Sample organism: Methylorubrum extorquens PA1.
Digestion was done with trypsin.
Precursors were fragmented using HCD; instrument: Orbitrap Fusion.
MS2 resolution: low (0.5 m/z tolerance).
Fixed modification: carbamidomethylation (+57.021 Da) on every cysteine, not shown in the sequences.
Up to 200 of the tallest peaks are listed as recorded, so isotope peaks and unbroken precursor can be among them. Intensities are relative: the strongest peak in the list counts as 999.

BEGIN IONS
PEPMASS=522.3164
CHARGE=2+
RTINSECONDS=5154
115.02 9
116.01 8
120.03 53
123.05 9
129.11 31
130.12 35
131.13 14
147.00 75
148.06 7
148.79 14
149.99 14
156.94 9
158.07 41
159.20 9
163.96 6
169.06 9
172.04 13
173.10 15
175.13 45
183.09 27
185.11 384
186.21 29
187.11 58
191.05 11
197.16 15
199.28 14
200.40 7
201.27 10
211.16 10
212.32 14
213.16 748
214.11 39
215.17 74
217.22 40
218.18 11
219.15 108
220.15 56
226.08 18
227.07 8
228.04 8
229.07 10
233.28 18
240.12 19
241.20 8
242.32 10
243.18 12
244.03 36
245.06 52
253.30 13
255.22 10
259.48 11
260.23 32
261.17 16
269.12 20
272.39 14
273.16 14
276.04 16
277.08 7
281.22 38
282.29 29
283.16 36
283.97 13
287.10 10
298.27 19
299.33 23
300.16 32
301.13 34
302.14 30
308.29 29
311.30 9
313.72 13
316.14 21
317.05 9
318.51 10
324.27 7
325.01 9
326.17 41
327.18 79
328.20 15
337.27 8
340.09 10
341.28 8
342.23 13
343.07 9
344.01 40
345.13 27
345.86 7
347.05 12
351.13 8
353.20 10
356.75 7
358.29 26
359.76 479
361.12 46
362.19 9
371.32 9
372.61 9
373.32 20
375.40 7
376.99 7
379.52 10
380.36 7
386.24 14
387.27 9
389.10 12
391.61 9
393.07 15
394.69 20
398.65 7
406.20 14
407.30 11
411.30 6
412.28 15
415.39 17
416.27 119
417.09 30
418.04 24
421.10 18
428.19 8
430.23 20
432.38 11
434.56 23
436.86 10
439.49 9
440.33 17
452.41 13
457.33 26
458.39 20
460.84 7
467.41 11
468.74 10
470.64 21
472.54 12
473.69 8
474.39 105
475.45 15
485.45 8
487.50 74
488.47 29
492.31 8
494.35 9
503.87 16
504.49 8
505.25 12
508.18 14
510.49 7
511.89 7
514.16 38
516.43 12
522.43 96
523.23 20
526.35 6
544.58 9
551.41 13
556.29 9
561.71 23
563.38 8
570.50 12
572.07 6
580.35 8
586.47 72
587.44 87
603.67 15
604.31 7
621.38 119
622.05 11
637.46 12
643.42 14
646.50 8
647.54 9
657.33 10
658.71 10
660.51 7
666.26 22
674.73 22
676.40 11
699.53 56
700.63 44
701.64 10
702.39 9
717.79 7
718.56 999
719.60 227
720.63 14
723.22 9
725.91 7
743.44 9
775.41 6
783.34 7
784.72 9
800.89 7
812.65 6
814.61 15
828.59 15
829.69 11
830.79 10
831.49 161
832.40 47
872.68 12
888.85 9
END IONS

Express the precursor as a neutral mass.
The calculation (m/z − 1.00728) × 2 returns 1042.618 Da.

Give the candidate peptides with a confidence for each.
LVIPFLGER, near certain

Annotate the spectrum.
y1: 175.13
y3: 361.12
y4: 474.39
y5: 621.38
y6: 718.56
y6²⁺: 359.76
y7: 831.49
y7²⁺: 416.27
b2: 213.16
b3: 326.17
y1-NH3: 158.07
b3-H2O: 308.29
a2: 185.11
immonium F: 120.03
y3 iso1: 362.19
y4 iso1: 475.45
y6 iso1: 719.60
y7 iso1: 832.40

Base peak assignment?
The m/z 718.56 peak is y6, meaning the last 6 residues (PFLGER), charge 1+.